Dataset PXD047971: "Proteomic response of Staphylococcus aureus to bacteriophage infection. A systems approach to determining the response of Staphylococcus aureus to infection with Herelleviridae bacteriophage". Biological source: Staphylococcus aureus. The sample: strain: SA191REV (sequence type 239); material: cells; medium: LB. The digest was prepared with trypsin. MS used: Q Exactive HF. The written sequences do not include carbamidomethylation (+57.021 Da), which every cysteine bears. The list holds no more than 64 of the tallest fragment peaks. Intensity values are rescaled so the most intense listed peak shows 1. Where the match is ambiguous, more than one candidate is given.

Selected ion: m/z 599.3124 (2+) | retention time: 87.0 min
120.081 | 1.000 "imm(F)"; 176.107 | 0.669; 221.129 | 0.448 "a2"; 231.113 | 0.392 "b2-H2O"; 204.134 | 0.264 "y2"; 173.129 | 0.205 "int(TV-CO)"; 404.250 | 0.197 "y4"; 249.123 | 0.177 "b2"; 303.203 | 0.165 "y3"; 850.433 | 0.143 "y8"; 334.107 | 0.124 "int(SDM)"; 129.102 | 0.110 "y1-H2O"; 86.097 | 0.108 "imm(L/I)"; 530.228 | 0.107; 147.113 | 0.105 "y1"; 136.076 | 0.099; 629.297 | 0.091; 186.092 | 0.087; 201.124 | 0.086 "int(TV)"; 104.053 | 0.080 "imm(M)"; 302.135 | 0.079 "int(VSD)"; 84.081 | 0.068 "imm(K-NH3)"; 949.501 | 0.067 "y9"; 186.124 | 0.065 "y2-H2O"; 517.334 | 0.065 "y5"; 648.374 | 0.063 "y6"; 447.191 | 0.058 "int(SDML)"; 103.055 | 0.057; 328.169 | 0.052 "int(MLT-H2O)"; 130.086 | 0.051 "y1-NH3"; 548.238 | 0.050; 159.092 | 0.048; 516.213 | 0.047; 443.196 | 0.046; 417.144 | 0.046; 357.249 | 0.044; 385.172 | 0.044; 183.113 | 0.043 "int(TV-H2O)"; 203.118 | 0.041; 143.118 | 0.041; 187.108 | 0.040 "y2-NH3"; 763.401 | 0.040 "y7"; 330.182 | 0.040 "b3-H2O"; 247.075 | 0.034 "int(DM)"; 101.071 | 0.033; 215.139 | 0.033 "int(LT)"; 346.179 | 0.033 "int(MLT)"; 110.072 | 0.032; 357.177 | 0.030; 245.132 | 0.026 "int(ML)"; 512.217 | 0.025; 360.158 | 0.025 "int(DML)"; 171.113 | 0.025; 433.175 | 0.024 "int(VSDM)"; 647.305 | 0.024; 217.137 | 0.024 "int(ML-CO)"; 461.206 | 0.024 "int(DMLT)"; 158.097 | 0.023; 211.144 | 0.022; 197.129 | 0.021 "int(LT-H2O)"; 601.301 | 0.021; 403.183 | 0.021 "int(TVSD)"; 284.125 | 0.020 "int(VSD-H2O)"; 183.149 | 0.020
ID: FTVSDMLTVGK (99%)
Mods: none | Chemical formula: C53H88N12O17S | Calculated mass: 1196.6111 Da | Error: -0.7 ppm | Share of listed intensity explained: 72% | Neutral mass: 1196.610 Da